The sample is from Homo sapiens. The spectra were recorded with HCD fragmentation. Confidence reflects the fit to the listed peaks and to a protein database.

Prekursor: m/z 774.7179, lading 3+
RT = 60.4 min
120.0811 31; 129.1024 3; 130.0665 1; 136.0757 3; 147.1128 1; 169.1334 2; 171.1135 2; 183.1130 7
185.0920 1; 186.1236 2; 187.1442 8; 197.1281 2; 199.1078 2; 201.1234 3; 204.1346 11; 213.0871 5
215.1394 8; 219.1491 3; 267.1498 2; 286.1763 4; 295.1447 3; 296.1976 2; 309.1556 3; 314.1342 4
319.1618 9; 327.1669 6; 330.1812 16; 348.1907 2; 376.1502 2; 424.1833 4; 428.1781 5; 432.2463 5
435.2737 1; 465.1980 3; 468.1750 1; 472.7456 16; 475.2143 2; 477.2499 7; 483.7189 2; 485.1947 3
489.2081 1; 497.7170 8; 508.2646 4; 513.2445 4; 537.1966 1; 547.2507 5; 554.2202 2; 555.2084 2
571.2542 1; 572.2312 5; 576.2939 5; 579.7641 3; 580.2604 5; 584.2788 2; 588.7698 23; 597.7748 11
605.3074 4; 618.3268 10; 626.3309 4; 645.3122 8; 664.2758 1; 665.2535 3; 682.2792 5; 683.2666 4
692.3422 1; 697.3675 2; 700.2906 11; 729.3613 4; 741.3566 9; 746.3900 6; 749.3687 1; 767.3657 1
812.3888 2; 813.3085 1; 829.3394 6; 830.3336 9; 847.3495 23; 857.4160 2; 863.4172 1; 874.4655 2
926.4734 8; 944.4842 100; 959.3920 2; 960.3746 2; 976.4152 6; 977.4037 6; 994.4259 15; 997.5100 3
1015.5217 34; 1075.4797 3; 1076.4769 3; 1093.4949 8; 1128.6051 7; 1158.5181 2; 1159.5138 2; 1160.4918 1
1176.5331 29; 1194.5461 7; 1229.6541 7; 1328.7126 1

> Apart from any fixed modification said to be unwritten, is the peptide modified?
Modifications to report: none.

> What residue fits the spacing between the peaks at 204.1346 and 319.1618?
Observed 115.0272, residue mass 115.0269, matched to aspartate (D).

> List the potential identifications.
PDTNGSQFFVTLAPTQWLDGK 99%

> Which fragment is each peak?
F immonium (120.0811); y(1)-H2O (129.1024); y(1) (147.1128); internal-PT-CO (171.1135); internal-VT-H2O (183.1130); a(2) (185.0920); y(2)-H2O (186.1236); internal-TL-CO (187.1442); internal-TL-H2O (197.1281); internal-PT (199.1078); internal-VT (201.1234); y(2) (204.1346); b(2) (213.0871); internal-TL (215.1394); internal-FF-CO (267.1498); internal-TLA (286.1763); internal-FF (295.1447); internal-PTQ-H2O (309.1556); b(3) (314.1342); y(3) (319.1618); internal-PTQ (327.1669); internal-FVT-H2O (330.1812); internal-FVT (348.1907); b(4) (428.1781); y(4) (432.2463); b(5)-NH3 (468.1750); y(8)++ (472.7456); b(5) (485.1947); y(9)++ (508.2646); internal-PTQW (513.2445); b(6)-H2O (554.2202); b(6)-NH3 (555.2084); b(6) (572.2312); y(5) (618.3268); internal-PTQWL (626.3309); b(7)-H2O (682.2792); b(7)-NH3 (683.2666); b(7) (700.2906); y(6)-NH3 (729.3613); internal-PTQWLD (741.3566); y(6) (746.3900); b(8)-NH3 (830.3336); y(8)-H2O (926.4734); y(8) (944.4842); b(9)-H2O (976.4152); b(9)-NH3 (977.4037); b(9) (994.4259); y(9)-H2O (997.5100); y(9) (1015.5217); b(10)-H2O (1075.4797); b(10)-NH3 (1076.4769); b(10) (1093.4949); y(10) (1128.6051); b(11)-H2O (1176.5331); b(11) (1194.5461); y(11) (1229.6541); y(12) (1328.7126)

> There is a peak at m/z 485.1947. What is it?
m/z 485.1947 is identified as b(5), representing the first 5 residues (PDTNG), charge 1+.

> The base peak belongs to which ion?
m/z 944.4842: y(8), the last 8 residues (PTQWLDGK), charge 1+.